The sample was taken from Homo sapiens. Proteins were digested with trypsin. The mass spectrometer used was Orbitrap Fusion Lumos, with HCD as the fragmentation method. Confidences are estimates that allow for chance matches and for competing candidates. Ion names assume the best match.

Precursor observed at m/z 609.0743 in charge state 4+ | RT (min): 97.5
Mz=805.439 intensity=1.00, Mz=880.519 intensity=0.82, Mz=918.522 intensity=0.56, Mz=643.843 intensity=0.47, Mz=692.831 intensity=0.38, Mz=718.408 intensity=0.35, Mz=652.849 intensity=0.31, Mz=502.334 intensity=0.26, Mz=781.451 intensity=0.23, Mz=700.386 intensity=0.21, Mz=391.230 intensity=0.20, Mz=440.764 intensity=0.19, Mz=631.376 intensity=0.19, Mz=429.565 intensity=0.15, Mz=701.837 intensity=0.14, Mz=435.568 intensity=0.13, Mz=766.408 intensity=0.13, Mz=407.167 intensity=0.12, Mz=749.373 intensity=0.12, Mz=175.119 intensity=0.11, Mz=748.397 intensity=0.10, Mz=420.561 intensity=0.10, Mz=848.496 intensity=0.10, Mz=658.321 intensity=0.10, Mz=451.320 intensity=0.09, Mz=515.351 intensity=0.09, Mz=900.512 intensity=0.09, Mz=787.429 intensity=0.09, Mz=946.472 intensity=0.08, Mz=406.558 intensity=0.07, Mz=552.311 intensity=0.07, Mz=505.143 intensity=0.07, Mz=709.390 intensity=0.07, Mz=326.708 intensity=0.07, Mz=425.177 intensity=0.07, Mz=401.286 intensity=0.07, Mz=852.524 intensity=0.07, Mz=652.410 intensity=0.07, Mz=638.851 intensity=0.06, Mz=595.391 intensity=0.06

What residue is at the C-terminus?
Residue: arginine (R).

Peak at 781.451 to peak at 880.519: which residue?
The observed gap, 99.068, agrees with the residue mass of valine (V), 99.068.

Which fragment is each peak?
175.119: y1; 401.286: y3; 502.334: y4; 631.376: y5; 718.408: y6; 805.439: y7; 918.522: y8; 515.351: b2; 652.410: b3; 326.708: b3^2; 781.451: b4; 391.230: b4^2; 880.519: b5; 440.764: b5^2; 658.321: b9^2; 701.837: b10^2; 787.429: y7-18; 900.512: y8-18; 552.311: b8-98^2; 652.849: b10-98^2; 692.831: b10-18^2; 709.390: b11-98^2; 749.373: b11-18^2; 852.524: a5

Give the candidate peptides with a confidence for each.
[TMTpro]-PLHEVPS[Phospho]GNSLLSSETILR
Posterior probability: 98%

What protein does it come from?
SH3 domain-containing kinase-binding protein 1 (SH3KBP1, Q96B97), residues 73 to 91.

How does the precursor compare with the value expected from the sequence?
Calculated m/z 609.0732 implies an error of +1.8 ppm.

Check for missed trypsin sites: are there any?
The peptide contains none.

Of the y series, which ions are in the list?
y1, y3, y4, y5, y6, y7 and y8.